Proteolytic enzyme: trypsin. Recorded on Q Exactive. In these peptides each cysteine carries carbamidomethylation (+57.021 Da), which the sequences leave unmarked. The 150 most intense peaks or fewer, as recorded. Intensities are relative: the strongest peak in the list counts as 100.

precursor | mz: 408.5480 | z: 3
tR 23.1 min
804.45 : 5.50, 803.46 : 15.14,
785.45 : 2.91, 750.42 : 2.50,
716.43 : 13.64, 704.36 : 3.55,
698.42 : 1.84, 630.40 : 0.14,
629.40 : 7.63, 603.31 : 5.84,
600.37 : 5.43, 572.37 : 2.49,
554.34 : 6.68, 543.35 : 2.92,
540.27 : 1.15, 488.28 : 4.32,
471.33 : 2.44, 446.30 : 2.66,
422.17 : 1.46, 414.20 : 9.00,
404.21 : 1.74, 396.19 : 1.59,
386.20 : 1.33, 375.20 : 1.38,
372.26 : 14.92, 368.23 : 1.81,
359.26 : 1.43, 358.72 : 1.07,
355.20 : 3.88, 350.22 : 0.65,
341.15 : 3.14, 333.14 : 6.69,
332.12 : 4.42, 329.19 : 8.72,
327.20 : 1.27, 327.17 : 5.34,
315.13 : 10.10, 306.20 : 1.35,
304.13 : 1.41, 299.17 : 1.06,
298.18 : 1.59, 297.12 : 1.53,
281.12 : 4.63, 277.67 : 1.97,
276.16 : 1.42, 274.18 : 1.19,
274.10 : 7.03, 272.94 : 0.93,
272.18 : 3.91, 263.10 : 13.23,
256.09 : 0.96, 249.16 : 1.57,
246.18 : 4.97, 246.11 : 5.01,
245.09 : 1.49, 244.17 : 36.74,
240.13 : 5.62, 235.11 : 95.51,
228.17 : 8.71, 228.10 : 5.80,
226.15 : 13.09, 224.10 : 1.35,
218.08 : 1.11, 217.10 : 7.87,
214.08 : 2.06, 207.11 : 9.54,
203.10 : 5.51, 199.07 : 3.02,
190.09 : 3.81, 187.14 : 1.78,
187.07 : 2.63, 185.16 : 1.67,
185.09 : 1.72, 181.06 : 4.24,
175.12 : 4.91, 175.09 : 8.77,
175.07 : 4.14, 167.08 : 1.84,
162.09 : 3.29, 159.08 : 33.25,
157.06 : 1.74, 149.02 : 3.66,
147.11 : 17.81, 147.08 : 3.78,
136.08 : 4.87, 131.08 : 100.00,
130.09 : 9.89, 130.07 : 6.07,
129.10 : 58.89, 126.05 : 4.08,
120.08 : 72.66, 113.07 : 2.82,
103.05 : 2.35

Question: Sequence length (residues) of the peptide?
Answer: Its length is 12 residues.

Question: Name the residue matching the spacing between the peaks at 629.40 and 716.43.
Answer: The peaks are 87.03 apart, matching serine (S) with residue mass 87.03.

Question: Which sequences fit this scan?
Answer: SADFSSGTVKPK
Assignment confidence: high

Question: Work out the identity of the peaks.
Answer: 147.11: y1 | 244.17: y2 | 372.26: y3 | 471.33: y4 | 572.37: y5 | 629.40: y6 | 716.43: y7 | 358.72: y7²⁺ | 803.46: y8 | 159.08: b2 | 274.10: b3 | 129.10: y1-H2O | 130.09: y1-NH3 | 226.15: y2-H2O | 306.20: y6-H2O²⁺ | 698.42: y7-H2O | 785.45: y8-H2O | 256.09: b3-H2O | 131.08: a2 | 246.11: a3 | 147.08: internal SS-CO | 157.06: internal SS-H2O | 175.07: internal SS | 187.07: internal AD | 207.11: internal FS-CO | 217.10: internal FS-H2O | 228.17: internal VK | 235.11: internal FS | 263.10: internal DF | 333.14: internal SSGT | 120.08: imm. F | 630.40: y6 iso1